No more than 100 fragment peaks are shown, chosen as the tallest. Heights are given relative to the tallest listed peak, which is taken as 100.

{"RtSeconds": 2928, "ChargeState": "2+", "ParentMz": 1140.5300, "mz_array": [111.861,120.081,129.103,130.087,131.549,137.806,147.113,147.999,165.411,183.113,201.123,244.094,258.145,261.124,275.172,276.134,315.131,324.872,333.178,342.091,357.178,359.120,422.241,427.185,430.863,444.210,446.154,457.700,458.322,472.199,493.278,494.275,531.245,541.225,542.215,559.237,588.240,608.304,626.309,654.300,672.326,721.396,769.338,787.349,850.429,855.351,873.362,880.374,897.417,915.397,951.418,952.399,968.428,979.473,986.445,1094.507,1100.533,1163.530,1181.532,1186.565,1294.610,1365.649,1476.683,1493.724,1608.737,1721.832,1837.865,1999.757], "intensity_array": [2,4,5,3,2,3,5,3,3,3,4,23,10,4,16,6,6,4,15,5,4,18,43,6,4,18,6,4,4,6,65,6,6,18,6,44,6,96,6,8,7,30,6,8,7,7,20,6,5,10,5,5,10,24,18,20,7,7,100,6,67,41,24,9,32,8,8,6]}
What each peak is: {"147.11": "y1 +K", "275.17": "y2 +Q", "422.24": "y3 +F", "493.28": "y4 +A", "608.30": "y5 +N[Deamidated]", "721.40": "y6 +L", "850.43": "y7 +E", "979.47": "y8 +E", "1094.51": "y9 +D", "1181.53": "y10 +S", "1294.61": "y11 +L", "1365.65": "y12 +A", "1493.72": "y13 +Q", "1608.74": "y14 +D", "1721.83": "y15 +L", "201.12": "b2 +LS", "444.21": "b4 +DQ", "559.24": "b5 +D", "672.33": "b6 +L", "787.35": "b7 +D", "915.40": "b8 +Q", "986.45": "b9 +A", "1186.57": "b11 +LS", "129.10": "y1-18", "130.09": "y1-17", "258.15": "y2-17", "1163.53": "y10-18", "1476.68": "y13-17", "183.11": "b2-18", "427.19": "b4-17", "541.23": "b5-18", "542.22": "b5-17", "654.30": "b6-18", "769.34": "b7-18", "968.43": "b9-18", "531.25": "a5", "244.09": "DQ internal", "276.13": "FQ internal", "315.13": "DQA internal", "357.18": "QDL internal", "359.12": "DQD internal", "446.15": "SDQD internal", "120.08": "imm(F)"}
Proposed peptide: LSDQDLDQALSDEELN[Deamidated]AFQK, 99%
Modifications: deamidation on N16
Formula: C96H150N24O40
Calculated mass: 2279.0441 Da
Error: +0.6 ppm
Neutral mass: 2279.045 Da

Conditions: The sample is from Homo sapiens. Proteins were proteolysed with trypsin. Fragmented using HCD.